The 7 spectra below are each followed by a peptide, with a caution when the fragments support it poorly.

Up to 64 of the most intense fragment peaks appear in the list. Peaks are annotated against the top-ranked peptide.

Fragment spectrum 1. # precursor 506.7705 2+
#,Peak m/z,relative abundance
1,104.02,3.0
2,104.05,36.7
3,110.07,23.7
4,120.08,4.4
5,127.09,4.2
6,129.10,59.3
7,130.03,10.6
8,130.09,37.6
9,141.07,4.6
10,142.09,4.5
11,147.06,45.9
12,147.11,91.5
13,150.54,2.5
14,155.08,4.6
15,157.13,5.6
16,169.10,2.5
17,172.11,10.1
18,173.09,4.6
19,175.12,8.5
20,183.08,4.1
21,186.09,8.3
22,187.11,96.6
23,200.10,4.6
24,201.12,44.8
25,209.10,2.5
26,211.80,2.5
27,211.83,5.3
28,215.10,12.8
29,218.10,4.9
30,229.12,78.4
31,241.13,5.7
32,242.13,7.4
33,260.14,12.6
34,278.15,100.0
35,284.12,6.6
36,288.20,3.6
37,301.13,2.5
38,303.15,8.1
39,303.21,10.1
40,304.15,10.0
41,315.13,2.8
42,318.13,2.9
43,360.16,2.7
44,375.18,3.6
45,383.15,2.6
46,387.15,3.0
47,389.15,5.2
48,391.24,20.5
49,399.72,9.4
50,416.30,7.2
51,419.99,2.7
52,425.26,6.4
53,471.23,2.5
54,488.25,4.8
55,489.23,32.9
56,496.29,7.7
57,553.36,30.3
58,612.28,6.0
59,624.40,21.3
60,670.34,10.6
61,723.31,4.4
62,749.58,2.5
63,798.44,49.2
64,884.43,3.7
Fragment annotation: {"147.11": "y1", "303.21": "y2", "416.30": "y3", "553.36": "y4", "624.40": "y5", "798.44": "y6", "399.72": "y6(2+)", "215.10": "b2", "389.15": "b3", "129.10": "y1-H2O", "130.09": "y1-NH3", "187.11": "a2", "383.15": "int C[+71.0371]AH", "110.07": "imm H"}
Putative IDs:
- DVC[+71.0371]AHIRK, probability 85%
Protein: Triosephosphate isomerase (tpiA, P27876)

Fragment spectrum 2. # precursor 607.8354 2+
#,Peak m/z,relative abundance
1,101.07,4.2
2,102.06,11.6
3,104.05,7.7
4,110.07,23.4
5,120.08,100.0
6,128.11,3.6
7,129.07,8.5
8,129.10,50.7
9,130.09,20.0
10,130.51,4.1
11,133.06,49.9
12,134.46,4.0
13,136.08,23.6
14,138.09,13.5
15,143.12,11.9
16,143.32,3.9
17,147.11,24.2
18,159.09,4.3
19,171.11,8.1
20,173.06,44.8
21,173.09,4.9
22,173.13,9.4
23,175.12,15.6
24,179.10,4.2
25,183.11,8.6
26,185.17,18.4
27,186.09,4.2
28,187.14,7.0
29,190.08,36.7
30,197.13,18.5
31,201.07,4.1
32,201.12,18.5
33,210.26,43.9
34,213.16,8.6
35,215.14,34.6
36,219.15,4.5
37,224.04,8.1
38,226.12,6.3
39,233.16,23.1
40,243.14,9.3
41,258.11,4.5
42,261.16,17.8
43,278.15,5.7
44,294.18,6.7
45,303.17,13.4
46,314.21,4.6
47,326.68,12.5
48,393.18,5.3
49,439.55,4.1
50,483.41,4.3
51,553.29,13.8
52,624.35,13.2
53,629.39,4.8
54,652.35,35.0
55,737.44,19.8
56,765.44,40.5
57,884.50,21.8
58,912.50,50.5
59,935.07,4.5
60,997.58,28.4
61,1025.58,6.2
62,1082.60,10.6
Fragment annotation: {"133.06": "y1", "190.08": "y2", "303.17": "y3", "553.29": "b5", "652.35": "b6", "326.68": "b6(2+)", "765.44": "b7", "912.50": "b8", "1025.58": "b9", "1082.60": "b10", "173.06": "y2-NH3", "737.44": "a7", "101.07": "imm Q", "120.08": "imm F"}
Putative IDs:
- RGNPQVIFIGN, probability 99%
Chemical formula: C54H87N17O15 | Protein: Glucose-6-phosphate isomerase (pgi, P80860)

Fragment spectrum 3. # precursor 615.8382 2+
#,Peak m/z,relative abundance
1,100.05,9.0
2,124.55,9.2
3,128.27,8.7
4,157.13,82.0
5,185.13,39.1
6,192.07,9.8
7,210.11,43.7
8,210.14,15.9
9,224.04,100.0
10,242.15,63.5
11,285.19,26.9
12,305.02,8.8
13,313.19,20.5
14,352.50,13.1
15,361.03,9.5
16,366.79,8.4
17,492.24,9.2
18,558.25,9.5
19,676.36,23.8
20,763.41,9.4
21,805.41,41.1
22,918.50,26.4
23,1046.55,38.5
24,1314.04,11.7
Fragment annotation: {"492.24": "y5", "676.36": "y7", "805.41": "y8", "918.50": "y9", "1046.55": "y11", "185.13": "b2", "242.15": "b3", "313.19": "b4", "157.13": "a2", "285.19": "a4"}
Putative IDs:
- ALGALEAINSSGK, probability 99%
Chemical formula: C52H91N15O19 | Protein: Ribose import binding protein RbsB (rbsB, P36949)

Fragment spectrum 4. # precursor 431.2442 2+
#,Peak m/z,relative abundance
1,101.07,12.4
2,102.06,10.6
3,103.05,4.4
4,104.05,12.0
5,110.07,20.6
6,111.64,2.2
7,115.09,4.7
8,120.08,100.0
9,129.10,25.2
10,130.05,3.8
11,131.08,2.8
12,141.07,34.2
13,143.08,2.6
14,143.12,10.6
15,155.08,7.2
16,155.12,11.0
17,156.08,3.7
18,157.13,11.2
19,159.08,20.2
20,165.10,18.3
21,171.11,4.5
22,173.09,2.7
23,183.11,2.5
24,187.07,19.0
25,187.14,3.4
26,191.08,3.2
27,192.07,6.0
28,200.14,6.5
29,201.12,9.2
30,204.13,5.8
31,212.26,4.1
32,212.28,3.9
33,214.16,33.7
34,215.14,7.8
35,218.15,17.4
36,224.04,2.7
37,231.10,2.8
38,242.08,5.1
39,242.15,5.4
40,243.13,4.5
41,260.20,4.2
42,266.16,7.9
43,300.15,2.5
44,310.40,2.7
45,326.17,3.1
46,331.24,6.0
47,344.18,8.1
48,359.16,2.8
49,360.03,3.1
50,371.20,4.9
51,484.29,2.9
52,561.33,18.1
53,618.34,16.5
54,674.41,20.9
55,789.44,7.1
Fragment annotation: {"218.15": "y2", "331.24": "y3", "561.33": "y5", "674.41": "y6", "789.44": "y7", "187.07": "b2", "300.15": "b3", "129.10": "y1-H2O", "200.14": "y2-H2O", "201.12": "y2-NH3", "159.08": "a2", "326.17": "int LET-H2O", "344.18": "int LET", "102.06": "imm E"}
Putative IDs:
- ADLETIAK selected as M+1, probability 90%
Chemical formula: C37H65N9O14 | Protein: Uncharacterized HTH-type transcriptional regulator YugG (yugG, O05236)

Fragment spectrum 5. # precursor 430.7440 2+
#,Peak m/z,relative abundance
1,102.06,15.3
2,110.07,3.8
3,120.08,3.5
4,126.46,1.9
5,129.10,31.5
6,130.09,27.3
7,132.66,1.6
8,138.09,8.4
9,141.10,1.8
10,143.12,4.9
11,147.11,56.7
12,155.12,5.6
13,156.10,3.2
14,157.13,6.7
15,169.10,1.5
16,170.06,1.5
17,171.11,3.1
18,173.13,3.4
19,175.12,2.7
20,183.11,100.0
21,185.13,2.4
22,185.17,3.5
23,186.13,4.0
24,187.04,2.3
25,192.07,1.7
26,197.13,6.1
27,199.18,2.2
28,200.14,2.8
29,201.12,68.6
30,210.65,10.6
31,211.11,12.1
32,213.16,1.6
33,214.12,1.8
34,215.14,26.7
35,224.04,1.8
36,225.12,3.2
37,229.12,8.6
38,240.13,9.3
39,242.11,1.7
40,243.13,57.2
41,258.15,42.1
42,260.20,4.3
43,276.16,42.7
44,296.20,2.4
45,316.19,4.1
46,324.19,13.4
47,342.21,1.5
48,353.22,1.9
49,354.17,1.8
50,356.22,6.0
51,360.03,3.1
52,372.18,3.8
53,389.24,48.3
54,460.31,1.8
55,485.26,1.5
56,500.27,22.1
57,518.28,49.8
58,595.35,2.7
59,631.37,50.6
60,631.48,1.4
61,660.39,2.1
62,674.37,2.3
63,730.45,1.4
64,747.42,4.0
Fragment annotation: {"147.11": "y1", "276.16": "y2", "389.24": "y3", "518.28": "y4", "631.37": "y5", "316.19": "y5(2+)", "229.12": "b2", "342.21": "b3", "129.10": "y1-H2O", "130.09": "y1-NH3", "258.15": "y2-H2O", "500.27": "y4-H2O", "211.11": "b2-H2O", "324.19": "b3-H2O", "102.06": "a1", "201.12": "a2", "185.17": "int VL-CO", "213.16": "int VL", "215.14": "int LE-CO", "225.12": "int LE-H2O", "243.13": "int LE", "354.17": "int EIE-H2O", "356.22": "int LEI", "372.18": "int EIE", "485.26": "int LEIE"}
Putative IDs:
- EVLEIEK selected as M+1, probability 99%
Chemical formula: C38H66N8O14 | Protein: Lon protease 1 (lon1, P37945)

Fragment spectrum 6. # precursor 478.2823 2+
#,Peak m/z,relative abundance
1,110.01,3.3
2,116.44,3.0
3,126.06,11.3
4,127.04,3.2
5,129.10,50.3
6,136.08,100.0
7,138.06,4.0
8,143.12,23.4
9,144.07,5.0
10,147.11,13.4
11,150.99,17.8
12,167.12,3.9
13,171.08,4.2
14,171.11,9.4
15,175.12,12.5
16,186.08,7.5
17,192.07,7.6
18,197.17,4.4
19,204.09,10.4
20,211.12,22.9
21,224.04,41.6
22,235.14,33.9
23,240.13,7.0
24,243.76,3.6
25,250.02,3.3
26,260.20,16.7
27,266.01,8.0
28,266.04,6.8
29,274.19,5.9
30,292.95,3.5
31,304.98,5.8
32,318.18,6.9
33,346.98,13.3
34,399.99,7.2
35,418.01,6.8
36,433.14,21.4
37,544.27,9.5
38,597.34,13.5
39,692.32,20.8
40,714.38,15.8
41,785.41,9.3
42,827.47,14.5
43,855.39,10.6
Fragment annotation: {"175.12": "y1", "318.18": "y2", "544.27": "y4", "714.38": "y6", "827.47": "y7"}
Putative IDs:
- KIGIPEE(me)R, probability 40%

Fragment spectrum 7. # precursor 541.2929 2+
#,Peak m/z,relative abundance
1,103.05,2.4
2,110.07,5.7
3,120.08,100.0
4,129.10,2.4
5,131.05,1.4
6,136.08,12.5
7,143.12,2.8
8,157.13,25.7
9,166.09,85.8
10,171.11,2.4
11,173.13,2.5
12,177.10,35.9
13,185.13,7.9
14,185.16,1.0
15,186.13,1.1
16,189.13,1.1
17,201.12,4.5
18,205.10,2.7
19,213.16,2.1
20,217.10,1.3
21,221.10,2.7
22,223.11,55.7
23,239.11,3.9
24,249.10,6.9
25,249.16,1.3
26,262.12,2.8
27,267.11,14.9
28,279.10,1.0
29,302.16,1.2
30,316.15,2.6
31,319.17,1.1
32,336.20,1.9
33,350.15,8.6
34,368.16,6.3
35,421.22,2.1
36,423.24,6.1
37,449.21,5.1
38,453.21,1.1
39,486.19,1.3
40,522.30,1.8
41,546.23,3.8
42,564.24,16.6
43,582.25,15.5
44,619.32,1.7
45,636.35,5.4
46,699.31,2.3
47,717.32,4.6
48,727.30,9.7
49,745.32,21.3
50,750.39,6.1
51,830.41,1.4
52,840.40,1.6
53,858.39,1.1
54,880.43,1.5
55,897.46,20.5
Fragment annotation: {"189.13": "y1", "336.20": "y2", "423.24": "y3", "522.30": "y4", "636.35": "y5", "750.39": "y6", "897.46": "y7", "185.13": "b2", "319.17": "y2-NH3", "619.32": "y5-NH3", "880.43": "y7-NH3", "157.13": "a2", "120.08": "imm F"}
Putative IDs:
- AIFNNVSFR(me), probability 75%

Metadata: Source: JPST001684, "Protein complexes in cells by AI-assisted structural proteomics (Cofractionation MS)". Species sampled: Bacillus subtilis subsp. subtilis str. 168. Proteolysis was carried out with trypsin. Acquired on Q Exactive.